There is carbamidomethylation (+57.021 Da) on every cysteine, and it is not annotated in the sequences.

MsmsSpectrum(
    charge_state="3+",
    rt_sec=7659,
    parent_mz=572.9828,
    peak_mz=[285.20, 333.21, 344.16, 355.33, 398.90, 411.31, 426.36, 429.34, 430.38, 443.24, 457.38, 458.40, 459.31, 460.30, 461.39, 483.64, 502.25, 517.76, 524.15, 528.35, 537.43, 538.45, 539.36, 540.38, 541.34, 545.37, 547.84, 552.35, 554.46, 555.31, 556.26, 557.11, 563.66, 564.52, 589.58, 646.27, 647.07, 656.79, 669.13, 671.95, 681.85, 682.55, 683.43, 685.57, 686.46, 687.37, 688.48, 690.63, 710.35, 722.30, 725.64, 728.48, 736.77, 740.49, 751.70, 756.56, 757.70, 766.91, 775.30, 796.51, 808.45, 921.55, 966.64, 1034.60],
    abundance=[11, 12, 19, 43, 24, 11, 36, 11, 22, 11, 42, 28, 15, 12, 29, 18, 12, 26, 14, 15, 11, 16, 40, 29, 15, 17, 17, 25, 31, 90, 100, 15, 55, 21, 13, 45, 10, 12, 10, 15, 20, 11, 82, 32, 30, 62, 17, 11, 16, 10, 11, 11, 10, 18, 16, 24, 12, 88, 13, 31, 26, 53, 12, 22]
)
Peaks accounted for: 355.33 = y3, 398.90 = y7^2, 426.36 = y4, 461.39 = b9^2, 517.76 = b10^2, 547.84 = y10^2, 552.35 = b5, 555.31 = y5, 646.27 = b12^2, 681.85 = b13^2, 683.43 = y6, 685.57 = y13^2, 710.35 = b14^2, 766.91 = y14^2 or b15^2, 796.51 = y7, 808.45 = b8, 921.55 = b9, 966.64 = y9, 1034.60 = b10
Interpretation: ALYGFAQGLIQEAGIR(+10.01) [almost certain]
Calculated monoisotopic mass: 1715.9234 Da | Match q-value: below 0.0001 | Measured neutral mass: 1715.927 Da | Stretches of unproven order: A1-Y3, G4-F5, I15-R16

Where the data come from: In terms of species, the sample is from Staphylococcus aureus subsp. aureus str. Newman. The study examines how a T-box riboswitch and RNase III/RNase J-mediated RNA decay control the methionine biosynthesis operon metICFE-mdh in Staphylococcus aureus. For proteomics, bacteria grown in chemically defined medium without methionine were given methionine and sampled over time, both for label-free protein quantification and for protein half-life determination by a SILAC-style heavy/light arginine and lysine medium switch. The peptides result from digestion with trypsin. Fragmentation technique: CID. Fragment masses are of low resolution, good to about 0.5 m/z.